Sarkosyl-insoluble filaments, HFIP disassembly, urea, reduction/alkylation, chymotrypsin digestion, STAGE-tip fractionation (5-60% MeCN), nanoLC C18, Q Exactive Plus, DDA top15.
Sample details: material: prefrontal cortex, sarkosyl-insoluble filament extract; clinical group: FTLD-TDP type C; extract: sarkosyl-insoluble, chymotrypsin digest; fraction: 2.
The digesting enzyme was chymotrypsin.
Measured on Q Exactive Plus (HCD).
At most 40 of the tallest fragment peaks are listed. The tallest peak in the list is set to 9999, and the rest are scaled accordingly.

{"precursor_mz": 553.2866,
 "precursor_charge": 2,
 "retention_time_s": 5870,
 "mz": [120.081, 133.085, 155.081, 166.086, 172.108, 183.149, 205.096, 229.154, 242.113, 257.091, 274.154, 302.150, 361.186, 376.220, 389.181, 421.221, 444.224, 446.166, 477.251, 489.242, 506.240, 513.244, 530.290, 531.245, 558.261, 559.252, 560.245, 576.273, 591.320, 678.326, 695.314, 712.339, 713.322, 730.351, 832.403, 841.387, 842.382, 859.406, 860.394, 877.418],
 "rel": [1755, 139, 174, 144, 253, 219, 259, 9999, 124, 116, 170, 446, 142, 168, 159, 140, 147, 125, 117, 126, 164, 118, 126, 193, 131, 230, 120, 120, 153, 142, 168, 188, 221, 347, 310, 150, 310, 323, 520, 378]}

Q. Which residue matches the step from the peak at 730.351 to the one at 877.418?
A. Subtraction gives 147.067, which matches the residue mass of phenylalanine (F) (147.068).

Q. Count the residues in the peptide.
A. Number of residues: 11.

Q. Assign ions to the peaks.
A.
120.081 Imm-F
155.081 internal-PG
205.096 b_2
229.154 y_2
242.113 internal-SPG
302.150 internal-PGF
376.220 y_3
389.181 internal-SPGF
489.242 b_5
530.290 y_5
558.261 b_6-H2O
559.252 b_6-NH3
576.273 b_6
712.339 b_8-H2O
713.322 b_8-NH3
730.351 b_8
859.406 b_9-H2O
860.394 b_9-NH3
877.418 b_9

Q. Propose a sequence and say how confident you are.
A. FGLGNSPGFPL [firm]